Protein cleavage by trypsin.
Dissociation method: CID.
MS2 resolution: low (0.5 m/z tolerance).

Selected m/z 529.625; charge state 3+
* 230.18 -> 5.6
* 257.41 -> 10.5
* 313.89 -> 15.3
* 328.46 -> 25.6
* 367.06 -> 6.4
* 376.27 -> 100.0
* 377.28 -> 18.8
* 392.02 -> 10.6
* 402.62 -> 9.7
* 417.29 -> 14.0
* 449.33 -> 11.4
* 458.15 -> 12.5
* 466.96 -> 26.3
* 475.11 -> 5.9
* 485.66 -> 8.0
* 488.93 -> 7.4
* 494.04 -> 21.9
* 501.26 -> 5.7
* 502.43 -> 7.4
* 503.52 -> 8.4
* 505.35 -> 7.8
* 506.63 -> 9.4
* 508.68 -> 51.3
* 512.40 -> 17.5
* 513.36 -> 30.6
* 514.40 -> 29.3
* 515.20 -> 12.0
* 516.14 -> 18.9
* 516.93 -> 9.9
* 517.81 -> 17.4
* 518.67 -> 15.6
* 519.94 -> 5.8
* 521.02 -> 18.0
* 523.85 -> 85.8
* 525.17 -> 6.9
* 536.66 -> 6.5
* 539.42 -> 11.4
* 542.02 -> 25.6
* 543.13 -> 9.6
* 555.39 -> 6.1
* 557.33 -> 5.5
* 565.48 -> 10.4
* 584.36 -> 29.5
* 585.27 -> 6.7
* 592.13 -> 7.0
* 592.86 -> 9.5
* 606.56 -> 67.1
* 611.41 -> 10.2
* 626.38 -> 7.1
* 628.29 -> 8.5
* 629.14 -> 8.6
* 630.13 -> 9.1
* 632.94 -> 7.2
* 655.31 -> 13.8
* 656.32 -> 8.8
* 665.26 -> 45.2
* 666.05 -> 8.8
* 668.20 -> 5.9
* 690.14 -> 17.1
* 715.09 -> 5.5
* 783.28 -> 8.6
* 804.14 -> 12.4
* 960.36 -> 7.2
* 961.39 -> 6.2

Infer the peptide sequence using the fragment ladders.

The neutral mass calculated from the precursor m/z 529.625 and charge 3+ is 1585.853 Da.

Beginning at water plus a proton (19.018), read the y ions from the C-terminus:
y1 376.27: +357.25 = K(+229.16)
y2 539.42: +163.15 = Y
y(n) 690.14: +150.72 = an unresolved gap
y(n) 804.14: +114.00 = N
Delta mass, final y ion to intact peptide (MH+): 782.72 = an unresolved gap

With a proton (1.007) as the starting point, the b ladder from the N-terminus reads:
b(n) 513.36: +512.35 = a gap that may be P + W, after taking off the terminal +229.16 (this step gives no order)
b(n) 584.36: +71.00 = A
b(n) 655.31: +70.95 = A
b(n) 783.28: +127.97 = Q

That gives (512.35 Da)AAQN(150.72 Da)YK(+229.16); these steps do not settle the rest.

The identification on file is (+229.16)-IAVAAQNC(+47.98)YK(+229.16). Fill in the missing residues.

- (+229.16)-IAV: calculated 512.353, observed 512.35
- C(+47.98): calculated 150.994, observed 150.72
Its calculated mass is 1585.854 Da, and the precursor gives 1585.853.

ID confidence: 90%
Peak annotations: 328.46 (b5(2+)), 376.27 (y1), 377.28 (y1 iso1), 402.62 (y4(2+)), 449.33 (b7(2+)), 466.96 (y5(2+)), 502.43 (y6(2+)), 513.36 (b3), 523.85 (precursor-18(3+)), 539.42 (y2), 584.36 (b4), 585.27 (b4 iso1), 606.56 (b9(2+)), 655.31 (b5), 690.14 (y3), 783.28 (b6), 804.14 (y4)